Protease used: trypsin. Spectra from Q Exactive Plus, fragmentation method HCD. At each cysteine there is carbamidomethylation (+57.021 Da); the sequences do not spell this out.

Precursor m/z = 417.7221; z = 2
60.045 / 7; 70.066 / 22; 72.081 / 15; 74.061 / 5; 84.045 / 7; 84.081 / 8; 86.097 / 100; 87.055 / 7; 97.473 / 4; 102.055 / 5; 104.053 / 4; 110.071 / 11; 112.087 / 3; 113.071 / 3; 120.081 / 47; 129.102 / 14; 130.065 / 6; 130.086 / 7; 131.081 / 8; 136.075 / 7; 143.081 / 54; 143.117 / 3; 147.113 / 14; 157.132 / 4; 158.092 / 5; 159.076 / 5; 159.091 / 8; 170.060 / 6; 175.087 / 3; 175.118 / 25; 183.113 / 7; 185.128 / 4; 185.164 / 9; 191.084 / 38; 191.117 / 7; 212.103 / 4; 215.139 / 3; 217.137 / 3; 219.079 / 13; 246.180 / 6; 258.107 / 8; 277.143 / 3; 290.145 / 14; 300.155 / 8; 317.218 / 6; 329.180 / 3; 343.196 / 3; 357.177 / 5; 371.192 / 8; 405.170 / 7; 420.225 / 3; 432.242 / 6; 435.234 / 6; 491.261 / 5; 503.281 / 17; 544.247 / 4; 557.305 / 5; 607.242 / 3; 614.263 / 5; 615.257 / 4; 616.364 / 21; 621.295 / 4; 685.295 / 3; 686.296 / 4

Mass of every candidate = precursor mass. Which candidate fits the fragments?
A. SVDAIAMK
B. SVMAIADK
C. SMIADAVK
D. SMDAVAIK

C
Matched ions (b and y): 1 for A, 1 for B, 7 for C and 3 for D.

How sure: confident
Peak annotations: y(1) at 147.113, y(2) at 246.180, y(3) at 317.218, y(4) at 432.242, y(5) at 503.281, y(6) at 616.364, b(2) at 219.079, y(1)-H2O at 129.102, y(1)-NH3 at 130.086, a(1) at 60.045, a(2) at 191.084, internal ADA at 258.107, internal IAD at 300.155, internal ADAV at 357.177, internal IADA at 371.192, imm(V) at 72.081, imm(K-NH3) at 84.081, imm(L/I) at 86.097, imm(M) at 104.053